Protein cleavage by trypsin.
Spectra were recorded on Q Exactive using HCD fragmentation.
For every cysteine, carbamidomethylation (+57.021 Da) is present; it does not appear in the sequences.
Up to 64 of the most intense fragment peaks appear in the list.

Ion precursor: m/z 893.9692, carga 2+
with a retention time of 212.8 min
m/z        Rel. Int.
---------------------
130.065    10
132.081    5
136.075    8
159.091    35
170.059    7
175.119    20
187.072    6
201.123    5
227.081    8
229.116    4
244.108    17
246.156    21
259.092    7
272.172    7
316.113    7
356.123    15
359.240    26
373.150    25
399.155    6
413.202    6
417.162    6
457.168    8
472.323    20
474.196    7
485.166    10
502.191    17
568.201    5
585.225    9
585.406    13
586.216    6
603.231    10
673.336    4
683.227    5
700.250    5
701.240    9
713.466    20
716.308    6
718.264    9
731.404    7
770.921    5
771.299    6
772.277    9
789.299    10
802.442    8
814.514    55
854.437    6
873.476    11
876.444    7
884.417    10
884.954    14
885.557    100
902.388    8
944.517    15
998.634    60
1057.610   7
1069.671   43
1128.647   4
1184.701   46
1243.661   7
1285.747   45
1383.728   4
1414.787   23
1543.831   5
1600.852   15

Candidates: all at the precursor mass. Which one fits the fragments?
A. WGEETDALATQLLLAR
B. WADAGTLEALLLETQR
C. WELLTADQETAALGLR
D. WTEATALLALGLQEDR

It's A: WGEETDALATQLLLAR. Tally of matched b and y ions: 21 for A, 5 for B, 2 for C and 2 for D.

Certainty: confident, 99%
Annotation:
Imm-W: 159.091
y1: 175.119
GE internal: 187.072
b2: 244.108
y2: 246.156
EE internal: 259.092
GEE internal: 316.113
y3: 359.240
b3: 373.150
GEET internal: 417.162
y4: 472.323
a4: 474.196
b4: 502.191
b5-H2O: 585.225
y5: 585.406
b6-H2O: 700.250
y6: 713.466
b6: 718.264
b7-H2O: 771.299
b7: 789.299
y7: 814.514
y8: 885.557
b8: 902.388
y9: 998.634
y10: 1069.671
y11: 1184.701
y12: 1285.747
y13: 1414.787
y14: 1543.831
y15: 1600.852